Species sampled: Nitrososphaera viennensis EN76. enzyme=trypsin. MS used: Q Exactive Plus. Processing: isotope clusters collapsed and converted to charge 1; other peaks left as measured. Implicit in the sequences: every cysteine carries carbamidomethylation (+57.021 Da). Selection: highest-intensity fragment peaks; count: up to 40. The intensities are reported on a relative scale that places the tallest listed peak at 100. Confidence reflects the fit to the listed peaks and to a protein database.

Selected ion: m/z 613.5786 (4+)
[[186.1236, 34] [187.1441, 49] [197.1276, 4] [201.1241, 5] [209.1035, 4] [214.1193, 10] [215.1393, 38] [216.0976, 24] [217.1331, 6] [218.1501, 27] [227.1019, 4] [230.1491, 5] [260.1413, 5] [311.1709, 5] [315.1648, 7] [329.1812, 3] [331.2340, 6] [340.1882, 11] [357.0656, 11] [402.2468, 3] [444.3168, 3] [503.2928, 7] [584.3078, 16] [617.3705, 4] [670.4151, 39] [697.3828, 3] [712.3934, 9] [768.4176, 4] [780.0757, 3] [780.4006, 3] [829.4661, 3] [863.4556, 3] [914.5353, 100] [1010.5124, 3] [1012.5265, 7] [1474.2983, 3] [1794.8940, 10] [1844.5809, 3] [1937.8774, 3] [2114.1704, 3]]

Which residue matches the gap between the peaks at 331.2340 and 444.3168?
The spacing comes out at 113.0828. That corresponds to leucine or isoleucine (L/I), residue mass 113.0841.

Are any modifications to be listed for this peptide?
No modification to report.

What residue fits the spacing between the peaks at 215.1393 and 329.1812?
Observed difference: 114.0419. Matching residue: asparagine (N). Residue mass: 114.0429.

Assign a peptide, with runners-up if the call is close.
- ITNVTKNEQYSMKPFPELIAK, probability 99%

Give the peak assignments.
y2 (218.1501), y3 (331.2340), y4 (444.3168), y6 (670.4151), y8 (914.5353), y12^2+ (712.3934), y15 (1794.8940), y17^2+ (1012.5265), y20^3+ (780.0757), b2 (215.1393), b3 (329.1812), y2-NH3 (201.1241), b2-H2O (197.1276), b3-H2O (311.1709), a2 (187.1441), internal NV-CO (186.1236), internal NV (214.1193), internal TN (216.0976), internal PE (227.1019), internal TK (230.1491), internal MK (260.1413), internal TNV (315.1648), internal PEL (340.1882), internal PFPEL (584.3078)

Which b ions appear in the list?
b2 and b3.

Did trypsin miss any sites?
Cleavage was missed after K6, for a total of 1.